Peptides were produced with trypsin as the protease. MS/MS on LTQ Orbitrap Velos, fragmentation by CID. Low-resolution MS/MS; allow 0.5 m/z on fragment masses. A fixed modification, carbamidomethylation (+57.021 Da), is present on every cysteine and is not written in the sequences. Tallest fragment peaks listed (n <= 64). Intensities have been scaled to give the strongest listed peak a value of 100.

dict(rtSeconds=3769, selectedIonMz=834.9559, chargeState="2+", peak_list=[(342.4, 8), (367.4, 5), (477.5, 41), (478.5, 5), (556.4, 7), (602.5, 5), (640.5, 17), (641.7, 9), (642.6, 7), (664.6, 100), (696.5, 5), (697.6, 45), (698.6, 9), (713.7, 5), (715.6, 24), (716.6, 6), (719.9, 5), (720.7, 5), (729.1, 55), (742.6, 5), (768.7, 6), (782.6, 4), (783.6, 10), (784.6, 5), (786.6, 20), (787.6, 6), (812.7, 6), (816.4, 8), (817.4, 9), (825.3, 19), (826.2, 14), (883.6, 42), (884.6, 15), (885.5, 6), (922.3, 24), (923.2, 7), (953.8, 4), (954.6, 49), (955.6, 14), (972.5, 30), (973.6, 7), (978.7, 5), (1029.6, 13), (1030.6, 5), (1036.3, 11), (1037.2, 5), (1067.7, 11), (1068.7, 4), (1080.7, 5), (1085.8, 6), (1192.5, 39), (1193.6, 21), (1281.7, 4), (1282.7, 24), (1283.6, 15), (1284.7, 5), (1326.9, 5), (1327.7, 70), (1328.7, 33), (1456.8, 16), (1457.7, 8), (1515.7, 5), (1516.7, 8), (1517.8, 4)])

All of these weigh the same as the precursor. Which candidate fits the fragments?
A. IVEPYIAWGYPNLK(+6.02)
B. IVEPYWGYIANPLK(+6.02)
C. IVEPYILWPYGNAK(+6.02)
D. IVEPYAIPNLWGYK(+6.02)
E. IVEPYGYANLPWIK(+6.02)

Answer A: IVEPYIAWGYPNLK(+6.02). The b and y ion matches total 18 for A, 10 for B, 11 for C, 10 for D and 8 for E.

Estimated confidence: 99%
Labelled peaks:
b3: 342.4
y4: 477.5
y4 iso1: 478.5
b5: 602.5
y5: 640.5
y11²⁺: 664.6
y6: 697.6
y6 iso1: 698.6
b6: 715.6
b6 iso1: 716.6
y12²⁺: 729.1
b7: 786.6
b7 iso1: 787.6
y7: 883.6
y7 iso1: 884.6
y8: 954.6
y8 iso1: 955.6
b8: 972.5
b8 iso1: 973.6
b9: 1029.6
b9 iso1: 1030.6
y9: 1067.7
y9 iso1: 1068.7
b10: 1192.5
b10 iso1: 1193.6
y11: 1327.7
y11 iso1: 1328.7
y12: 1456.8
y12 iso1: 1457.7